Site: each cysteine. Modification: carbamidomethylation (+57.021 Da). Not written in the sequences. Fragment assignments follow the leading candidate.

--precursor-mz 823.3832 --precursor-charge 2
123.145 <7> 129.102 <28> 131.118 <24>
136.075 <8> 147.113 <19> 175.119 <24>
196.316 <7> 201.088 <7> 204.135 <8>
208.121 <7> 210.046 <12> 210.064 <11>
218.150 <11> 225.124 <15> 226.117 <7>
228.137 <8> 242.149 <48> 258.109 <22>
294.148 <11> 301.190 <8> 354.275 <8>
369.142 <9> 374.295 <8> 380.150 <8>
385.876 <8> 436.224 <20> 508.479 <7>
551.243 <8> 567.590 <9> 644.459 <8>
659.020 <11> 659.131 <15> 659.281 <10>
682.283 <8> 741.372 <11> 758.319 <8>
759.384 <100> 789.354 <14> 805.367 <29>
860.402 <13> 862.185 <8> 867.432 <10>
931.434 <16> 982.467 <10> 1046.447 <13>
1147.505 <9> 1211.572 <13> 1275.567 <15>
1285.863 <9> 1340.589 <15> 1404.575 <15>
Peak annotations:
  129.102 y1-H2O
  147.113 y1
  218.150 y2
  225.124 b2-NH3
  242.149 b2
  258.109 int(EGA)
  301.190 y3-CH4SO
  436.224 y4
  551.243 y5
  758.319 y15-NH3++
  789.354 y7
  860.402 y8
  867.432 y9-CH4SO
  931.434 y9
  1046.447 y10
  1147.505 y11
  1211.572 y13-CH4SO
  1275.567 y13
Suggested sequence: IQEGATDAATHN(+0.98)AM(+15.99)AK
Conf.: 99%
Modifications: deamidation on N12 and oxidation on M14; Molecular formula: C66H108N20O27S; Theoretical neutral mass: 1644.7414 Da; Precursor mass error: +6.4 ppm; Backbone bonds with an ion: 11 of 15; Protein match: Probable clathrin heavy chain 1 (chc-1, P34574); Stretches of unproven order: I1-Q2, G4-A5, T10-H11, A13-M14

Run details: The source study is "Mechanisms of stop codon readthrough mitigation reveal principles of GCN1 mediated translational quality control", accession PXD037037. Species listed for the study: Caenorhabditis elegans and Homo sapiens. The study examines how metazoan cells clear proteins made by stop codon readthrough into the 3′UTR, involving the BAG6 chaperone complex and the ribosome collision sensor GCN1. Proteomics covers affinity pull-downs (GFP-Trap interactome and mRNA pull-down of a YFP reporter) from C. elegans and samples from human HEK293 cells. Worm lysates were used for GFP-Trap or UV-crosslinked biotinylated-probe mRNA pull-down. Bound proteins were digested on-bead with the iST kit (trypsin) and measured label-free on a Q Exactive HF. The sample was digested using trypsin. Instrument: Q Exactive HF, HCD.